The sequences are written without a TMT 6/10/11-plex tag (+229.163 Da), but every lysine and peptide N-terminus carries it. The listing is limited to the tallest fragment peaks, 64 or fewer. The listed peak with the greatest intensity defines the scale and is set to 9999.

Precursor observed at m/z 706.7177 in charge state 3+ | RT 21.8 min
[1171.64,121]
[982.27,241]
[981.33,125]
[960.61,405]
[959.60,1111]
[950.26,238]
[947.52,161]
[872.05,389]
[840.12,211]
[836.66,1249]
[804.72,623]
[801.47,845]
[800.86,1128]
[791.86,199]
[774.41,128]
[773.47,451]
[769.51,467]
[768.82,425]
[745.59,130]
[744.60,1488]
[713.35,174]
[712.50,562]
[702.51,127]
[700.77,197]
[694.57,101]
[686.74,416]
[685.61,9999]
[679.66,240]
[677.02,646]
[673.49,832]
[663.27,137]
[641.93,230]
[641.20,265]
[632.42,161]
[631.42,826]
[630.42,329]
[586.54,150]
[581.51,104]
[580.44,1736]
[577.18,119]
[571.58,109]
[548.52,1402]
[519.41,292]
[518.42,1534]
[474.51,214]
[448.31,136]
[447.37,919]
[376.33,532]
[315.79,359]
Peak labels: 685.61 is y5-NH3 | 580.44 is b8++ | 518.42 is y3 | 744.60 is b12++ | 836.66 is b14++ | 800.86 is b13++ | 959.60 is y8 | 447.37 is y2 | 673.49 is b10++ | 631.42 is y4 | 376.33 is y1 | 773.47 is y6 | 686.74 is y5-NH3 13C | 960.61 is y8 13C | 315.79 is b3++ | 630.42 is b3 | 519.41 is y3 13C | 474.51 is b6++ | 947.52 is b6 | 632.42 is y4 13C | 448.31 is y2 13C | 774.41 is y6 13C
Candidates: {"ERDLGM[Oxidation]PDGEAALAAK": 0.99}
Modifications: oxidation on M6 | Elemental formula: C84[13C]8H154N22[15N]2O30S | Monoisotopic mass: 2117.1192 Da | Intensity explained: 74% | Protein match: KN motif and ankyrin repeat domain-containing protein 2 (KANK2, Q63ZY3) | Organism: Homo sapiens | Order not fixed by the main ion series: E1-D3, L4-M6, P7-D8, G9-E10

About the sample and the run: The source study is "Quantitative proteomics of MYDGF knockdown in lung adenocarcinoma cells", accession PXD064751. The sample is from Homo sapiens. Cleavage enzyme: trypsin. The peptide ions were fragmented by CID; the mass spectrometer was Orbitrap Fusion Lumos. Fragment masses are of low resolution, good to about 0.5 m/z.